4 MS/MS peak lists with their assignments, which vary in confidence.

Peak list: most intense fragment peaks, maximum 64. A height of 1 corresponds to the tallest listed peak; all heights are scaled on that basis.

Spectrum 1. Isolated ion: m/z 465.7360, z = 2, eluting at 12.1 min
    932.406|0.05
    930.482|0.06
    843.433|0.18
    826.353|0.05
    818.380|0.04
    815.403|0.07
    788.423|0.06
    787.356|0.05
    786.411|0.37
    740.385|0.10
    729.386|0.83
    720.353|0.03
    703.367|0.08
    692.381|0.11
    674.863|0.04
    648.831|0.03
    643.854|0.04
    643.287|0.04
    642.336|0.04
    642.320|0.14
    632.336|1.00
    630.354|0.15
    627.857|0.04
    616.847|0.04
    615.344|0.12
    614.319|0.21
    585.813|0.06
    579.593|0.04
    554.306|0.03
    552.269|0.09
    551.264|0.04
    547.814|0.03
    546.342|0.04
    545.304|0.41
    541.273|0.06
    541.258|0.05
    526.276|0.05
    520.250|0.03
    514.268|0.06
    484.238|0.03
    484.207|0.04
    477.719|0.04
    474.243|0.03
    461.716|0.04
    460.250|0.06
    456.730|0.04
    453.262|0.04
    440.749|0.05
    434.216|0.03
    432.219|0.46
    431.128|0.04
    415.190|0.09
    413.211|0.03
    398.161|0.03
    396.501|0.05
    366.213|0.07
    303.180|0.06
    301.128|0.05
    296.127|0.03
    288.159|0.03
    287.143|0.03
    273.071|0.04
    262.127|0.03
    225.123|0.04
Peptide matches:
* SGGPSLEQR - 99%
Peak assignments:
632.336: y5
729.386: y6
432.219: y3
545.304: y4
786.411: y7
614.319: y5-H2O
843.433: y8
415.190: y3-NH3
303.180: y2
456.730: precursor-H2O^2+
413.211: y8-H2O^2+

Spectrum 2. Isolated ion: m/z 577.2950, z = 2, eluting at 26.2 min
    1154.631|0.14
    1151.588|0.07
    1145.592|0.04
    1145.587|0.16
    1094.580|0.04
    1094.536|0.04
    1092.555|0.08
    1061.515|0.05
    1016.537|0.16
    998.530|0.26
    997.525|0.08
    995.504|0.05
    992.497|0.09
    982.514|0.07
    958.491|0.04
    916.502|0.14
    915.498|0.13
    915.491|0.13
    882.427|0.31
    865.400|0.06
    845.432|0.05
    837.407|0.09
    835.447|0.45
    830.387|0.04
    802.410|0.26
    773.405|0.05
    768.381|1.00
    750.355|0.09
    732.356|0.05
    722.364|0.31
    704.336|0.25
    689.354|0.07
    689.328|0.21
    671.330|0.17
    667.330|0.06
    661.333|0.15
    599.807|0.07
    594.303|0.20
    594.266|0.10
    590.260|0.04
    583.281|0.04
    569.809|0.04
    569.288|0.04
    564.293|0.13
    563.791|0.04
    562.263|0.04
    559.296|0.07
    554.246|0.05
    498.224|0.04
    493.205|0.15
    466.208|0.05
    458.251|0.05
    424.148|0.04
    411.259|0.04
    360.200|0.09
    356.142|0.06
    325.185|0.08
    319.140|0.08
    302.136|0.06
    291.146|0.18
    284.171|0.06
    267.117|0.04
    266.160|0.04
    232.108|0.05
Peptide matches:
* [Carbamidomethyl]-NFIQYFHK - 85%
Peak assignments:
835.447: y6
722.364: y5
594.303: y4
291.146: a2
319.140: b2
982.514: y7
284.171: y2
266.160: y2-H2O

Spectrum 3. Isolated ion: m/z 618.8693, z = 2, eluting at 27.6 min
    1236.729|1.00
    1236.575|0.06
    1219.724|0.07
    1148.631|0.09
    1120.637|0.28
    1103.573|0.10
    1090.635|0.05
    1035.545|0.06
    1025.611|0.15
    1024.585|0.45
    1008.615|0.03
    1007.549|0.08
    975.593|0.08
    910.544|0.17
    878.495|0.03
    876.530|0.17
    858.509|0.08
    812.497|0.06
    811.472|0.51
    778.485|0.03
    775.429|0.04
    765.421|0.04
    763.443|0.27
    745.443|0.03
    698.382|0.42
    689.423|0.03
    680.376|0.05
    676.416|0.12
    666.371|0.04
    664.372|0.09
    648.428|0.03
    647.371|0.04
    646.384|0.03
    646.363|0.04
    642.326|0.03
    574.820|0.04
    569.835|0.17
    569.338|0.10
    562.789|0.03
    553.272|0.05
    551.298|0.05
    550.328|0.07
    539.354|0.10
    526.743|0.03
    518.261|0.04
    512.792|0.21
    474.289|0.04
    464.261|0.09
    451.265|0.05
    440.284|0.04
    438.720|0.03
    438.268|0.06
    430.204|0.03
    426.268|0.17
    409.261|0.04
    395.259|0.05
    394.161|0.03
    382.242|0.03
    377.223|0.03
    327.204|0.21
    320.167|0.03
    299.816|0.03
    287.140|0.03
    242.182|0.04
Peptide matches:
* VLNVLHSLVDK - 99%
Peak assignments:
1236.729: precursor
811.472: y7
1024.585: y9
698.382: y6
1120.637: y10-NH3
763.443: b7
327.204: b3
512.792: y9^2+
910.544: y8
426.268: b4
876.530: b8
676.416: b6
569.338: y10^2+
539.354: b5
464.261: internal NVLH
1007.549: y9-NH3
975.593: b9
858.509: b8-H2O
1090.635: b10
451.265: internal LHSL
680.376: y6-H2O
474.289: y4
440.284: internal LNVL
745.443: b7-H2O

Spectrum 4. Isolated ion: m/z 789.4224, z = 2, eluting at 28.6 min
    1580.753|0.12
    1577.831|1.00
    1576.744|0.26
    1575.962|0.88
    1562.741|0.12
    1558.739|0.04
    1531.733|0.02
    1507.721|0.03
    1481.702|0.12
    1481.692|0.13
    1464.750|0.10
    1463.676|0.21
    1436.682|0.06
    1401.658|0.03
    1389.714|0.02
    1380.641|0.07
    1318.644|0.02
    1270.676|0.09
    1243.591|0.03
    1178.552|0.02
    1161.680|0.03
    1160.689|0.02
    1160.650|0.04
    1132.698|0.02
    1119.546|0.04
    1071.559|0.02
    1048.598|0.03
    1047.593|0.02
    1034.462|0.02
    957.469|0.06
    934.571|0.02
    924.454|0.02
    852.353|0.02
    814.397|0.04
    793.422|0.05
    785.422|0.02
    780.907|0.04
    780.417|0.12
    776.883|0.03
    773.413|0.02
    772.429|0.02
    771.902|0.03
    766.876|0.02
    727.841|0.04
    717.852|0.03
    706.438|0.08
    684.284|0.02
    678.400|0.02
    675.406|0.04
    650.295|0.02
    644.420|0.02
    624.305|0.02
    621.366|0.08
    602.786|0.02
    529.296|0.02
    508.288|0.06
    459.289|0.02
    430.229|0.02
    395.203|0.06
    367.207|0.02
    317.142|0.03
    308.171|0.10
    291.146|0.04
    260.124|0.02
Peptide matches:
* LH[Carbamidomethyl]SLLGDYYQAIK - 80%
* [Carbamidomethyl]-LHSLLGDYYQAIK - 10%
Positional isomers that this scan does not fully resolve.
Peak assignments (best match):
1577.831: precursor
780.417: precursor-H2O^2+
308.171: b2
1464.750: y12
1270.676: y11
621.366: b5
508.288: b4
957.469: y8
395.203: b3
793.422: b7
1119.546: b9
780.907: precursor-NH3^2+
624.305: b10^2+
785.422: y6
459.289: y4
1318.644: b11
367.207: a3
678.400: b6

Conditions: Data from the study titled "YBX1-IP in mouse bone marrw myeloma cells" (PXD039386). The analysed material came from Mus musculus. Proteins interacting with YBX1 were immunoprecipitated from total lysate of mouse bone marrow myeloma cells using a YBX1 antibody and identified by mass spectrometry. Recorded for this sample: material: bone marrow myeloma cells; treatment: immunoprecipitation with anti-YBX1 antibody; extract: YBX1 immunoprecipitate, in-gel trypsin digest. Digestion enzyme: trypsin. These are CID spectra acquired on Q Exactive HF.